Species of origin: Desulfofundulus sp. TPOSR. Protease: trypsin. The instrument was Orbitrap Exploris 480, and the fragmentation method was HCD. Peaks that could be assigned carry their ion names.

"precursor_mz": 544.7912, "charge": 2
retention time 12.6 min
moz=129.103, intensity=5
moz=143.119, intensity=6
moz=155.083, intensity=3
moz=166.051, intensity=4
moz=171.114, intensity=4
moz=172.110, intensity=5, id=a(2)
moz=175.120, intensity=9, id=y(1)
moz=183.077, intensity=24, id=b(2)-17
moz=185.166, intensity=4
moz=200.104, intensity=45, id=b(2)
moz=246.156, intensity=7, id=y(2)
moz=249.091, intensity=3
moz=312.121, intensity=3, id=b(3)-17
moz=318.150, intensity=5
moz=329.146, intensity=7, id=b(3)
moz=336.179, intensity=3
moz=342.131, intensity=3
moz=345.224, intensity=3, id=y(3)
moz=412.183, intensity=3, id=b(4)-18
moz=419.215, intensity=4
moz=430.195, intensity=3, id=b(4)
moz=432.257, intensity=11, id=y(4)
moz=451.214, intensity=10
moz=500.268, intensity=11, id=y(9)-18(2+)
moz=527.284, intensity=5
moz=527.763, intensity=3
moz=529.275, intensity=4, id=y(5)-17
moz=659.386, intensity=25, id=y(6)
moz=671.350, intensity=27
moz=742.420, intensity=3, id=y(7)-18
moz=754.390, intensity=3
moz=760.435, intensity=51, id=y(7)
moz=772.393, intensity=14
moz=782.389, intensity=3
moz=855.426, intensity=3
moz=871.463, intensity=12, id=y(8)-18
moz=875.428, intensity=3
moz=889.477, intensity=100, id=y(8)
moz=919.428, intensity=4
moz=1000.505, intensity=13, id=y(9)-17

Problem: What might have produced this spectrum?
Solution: AQETINSVAR [confident]
Further peaks fit a co-eluting peptide: GLM(ox)TPEQAAR (2+), giving b(2) at 171.11, b(3) at 318.15, y(6) at 671.35, y(7) at 772.39, y(8) at 919.43